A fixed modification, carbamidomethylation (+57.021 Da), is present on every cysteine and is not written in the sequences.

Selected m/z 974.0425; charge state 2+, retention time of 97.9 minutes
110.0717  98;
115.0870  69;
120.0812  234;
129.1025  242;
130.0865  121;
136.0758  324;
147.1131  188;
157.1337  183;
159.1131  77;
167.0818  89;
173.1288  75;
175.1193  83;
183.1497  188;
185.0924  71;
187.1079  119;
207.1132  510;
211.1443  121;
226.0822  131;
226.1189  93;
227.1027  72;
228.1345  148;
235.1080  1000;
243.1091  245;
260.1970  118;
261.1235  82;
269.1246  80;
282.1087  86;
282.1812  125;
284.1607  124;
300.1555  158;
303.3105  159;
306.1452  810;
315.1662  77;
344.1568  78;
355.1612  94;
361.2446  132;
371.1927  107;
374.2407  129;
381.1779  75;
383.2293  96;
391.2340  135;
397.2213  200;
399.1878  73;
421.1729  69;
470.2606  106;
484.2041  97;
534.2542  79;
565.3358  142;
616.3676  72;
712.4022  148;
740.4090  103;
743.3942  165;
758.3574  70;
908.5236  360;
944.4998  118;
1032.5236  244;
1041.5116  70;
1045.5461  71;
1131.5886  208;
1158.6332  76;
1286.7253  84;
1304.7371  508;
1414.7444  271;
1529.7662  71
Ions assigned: y1+ +K (147.1131), y2+ +I (260.1970), y3+ +T (361.2446), y5+ +GF (565.3358), y6+ +F (712.4022), y8+ +PV (908.5236), y12+ (1304.7371), b2+ +VS (187.1079), y1-H2O+ (129.1025), y1-NH3+ (130.0865), y12-H2O+ (1286.7253), b3-H2O+ (282.1812), a2+ (159.1131), int(PGN) (269.1246), int(GFT) (306.1452), int(SIN) (315.1662), int(NQT) (344.1568), int(PGNK) (397.2213), Imm-F (120.0812)
Possible sequences: {"VSINQTPGNKPVFGFTIK": "90%"}
Elemental formula: C90H143N23O25; Monoisotopic mass: 1946.0625 Da; Precursor mass error: +4.1 ppm; Bonds covered: 8 of 17; From protein: LIM domain only 7 (Lmo7, A0AAQ4VMW3); Organism: Mus musculus; Residues whose order the peaks leave open: V1-S2, I3-T6, P7-K10, P11-V12, G14-F15

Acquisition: The analysed material came from Mus musculus. Conditions of this sample: strain: C57BL/6J; material: isolated lung alveolar type 2 cells; genotype: Sftpc I73T knock-in with Emc3 deletion in AT2 cells (I73T/CreERT;Emc3 flox/flox). Proteins were subjected to digestion with trypsin. These are HCD spectra acquired on Q Exactive HF.